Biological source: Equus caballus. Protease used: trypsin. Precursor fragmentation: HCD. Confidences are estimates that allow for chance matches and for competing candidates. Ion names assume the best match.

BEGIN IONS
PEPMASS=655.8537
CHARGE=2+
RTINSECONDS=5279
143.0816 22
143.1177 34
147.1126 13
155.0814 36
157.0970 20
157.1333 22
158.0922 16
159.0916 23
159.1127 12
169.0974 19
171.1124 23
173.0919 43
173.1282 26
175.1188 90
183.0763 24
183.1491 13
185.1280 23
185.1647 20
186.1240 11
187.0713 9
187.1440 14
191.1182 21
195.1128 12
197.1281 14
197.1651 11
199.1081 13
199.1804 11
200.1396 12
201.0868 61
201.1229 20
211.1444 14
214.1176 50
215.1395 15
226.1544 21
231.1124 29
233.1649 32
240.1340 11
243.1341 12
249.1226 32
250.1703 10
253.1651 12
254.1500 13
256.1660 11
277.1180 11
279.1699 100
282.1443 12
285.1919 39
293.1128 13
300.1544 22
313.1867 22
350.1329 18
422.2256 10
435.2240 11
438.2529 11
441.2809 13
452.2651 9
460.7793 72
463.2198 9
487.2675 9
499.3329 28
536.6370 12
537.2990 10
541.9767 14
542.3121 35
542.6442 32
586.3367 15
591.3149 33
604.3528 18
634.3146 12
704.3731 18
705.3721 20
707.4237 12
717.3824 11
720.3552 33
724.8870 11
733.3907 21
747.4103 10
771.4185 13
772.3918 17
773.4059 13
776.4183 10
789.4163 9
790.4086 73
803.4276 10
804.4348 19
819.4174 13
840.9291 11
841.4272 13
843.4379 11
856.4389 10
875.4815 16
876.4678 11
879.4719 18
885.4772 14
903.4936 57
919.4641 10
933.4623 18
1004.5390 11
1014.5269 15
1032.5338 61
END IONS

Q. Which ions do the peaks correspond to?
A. 279.1699 -> y2; 157.0970 -> b2; 214.1176 -> b3; 313.1867 -> b4; 441.2809 -> b5; 733.3907 -> b7; 790.4086 -> b8; 903.4936 -> b9; 1032.5338 -> b10; 586.3367 -> b6-H2O; 772.3918 -> b8-H2O; 885.4772 -> b9-H2O; 1014.5269 -> b10-H2O; 186.1240 -> a3; 285.1919 -> a4; 1004.5390 -> a10; 282.1443 -> internal EGI-H2O; 300.1544 -> internal EGI; 350.1329 -> internal YEG; 463.2198 -> internal YEGI

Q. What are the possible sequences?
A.
#1 VGGVKYEGIEFI 99%

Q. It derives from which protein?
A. Soluble calcium-activated nucleotidase 1 (CANT1, A0A3Q2IF61), residues 424 to 435.

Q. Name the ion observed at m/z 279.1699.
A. The peak at m/z 279.1699 belongs to y2, i.e. the last 2 residues (FI), charge 1+.